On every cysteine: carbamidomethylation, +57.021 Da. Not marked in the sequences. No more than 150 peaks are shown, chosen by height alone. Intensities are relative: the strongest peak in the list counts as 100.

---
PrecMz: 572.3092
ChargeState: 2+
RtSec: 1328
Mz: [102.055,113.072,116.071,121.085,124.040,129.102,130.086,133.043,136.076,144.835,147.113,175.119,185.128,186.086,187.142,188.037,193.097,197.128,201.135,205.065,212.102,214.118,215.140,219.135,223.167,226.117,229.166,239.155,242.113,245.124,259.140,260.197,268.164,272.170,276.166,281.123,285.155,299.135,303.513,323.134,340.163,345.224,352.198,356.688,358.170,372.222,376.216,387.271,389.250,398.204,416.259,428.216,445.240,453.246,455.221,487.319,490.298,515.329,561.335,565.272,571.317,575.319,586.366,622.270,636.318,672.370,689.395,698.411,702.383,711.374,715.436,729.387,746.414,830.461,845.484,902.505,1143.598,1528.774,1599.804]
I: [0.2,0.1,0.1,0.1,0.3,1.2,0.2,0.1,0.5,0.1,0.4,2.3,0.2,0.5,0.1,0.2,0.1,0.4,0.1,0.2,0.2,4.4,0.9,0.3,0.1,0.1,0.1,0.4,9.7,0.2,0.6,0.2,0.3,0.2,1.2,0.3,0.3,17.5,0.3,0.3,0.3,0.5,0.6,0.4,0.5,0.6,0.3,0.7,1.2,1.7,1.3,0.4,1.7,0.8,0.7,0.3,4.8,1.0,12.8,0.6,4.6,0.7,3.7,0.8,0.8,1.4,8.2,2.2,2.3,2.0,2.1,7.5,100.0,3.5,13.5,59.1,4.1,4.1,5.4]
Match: (fo)-GGVGVGQATLTR - 0.85; or something else - 0.15
Modified residues: formylation on the N-terminus; Formula: C47H82N16O17; Precursor error: -0.5 ppm; Bonds covered: 9 of 11
Matched peaks: 175.119 = y1, 276.166 = y2, 389.250 = y3, 490.298 = y4, 561.335 = y5, 689.395 = y6, 746.414 = y7, 845.484 = y8, 902.505 = y9, 242.113 = b3, 299.135 = b4, 398.204 = b5, 455.221 = b6, 259.140 = y2-NH3, 372.222 = y3-NH3, 672.370 = y6-NH3, 729.387 = y7-NH3, 281.123 = b4-H2O, 565.272 = b7-H2O, 214.118 = a3, 186.086 = internal GQ, 187.142 = internal TL-CO, 197.128 = internal TL-H2O, 215.140 = internal TL, 285.155 = internal VGQ, 358.170 = internal GQAT

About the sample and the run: The sample was prepared from Chlamydomonas reinhardtii. Experimental condition: material: cells, membrane-enriched pellet; treatment: control (UV-B blocked); time: 16 h; medium: High Salt Medium. The proteins had been digested by trypsin. Tandem mass spectra were obtained on Q Exactive HF.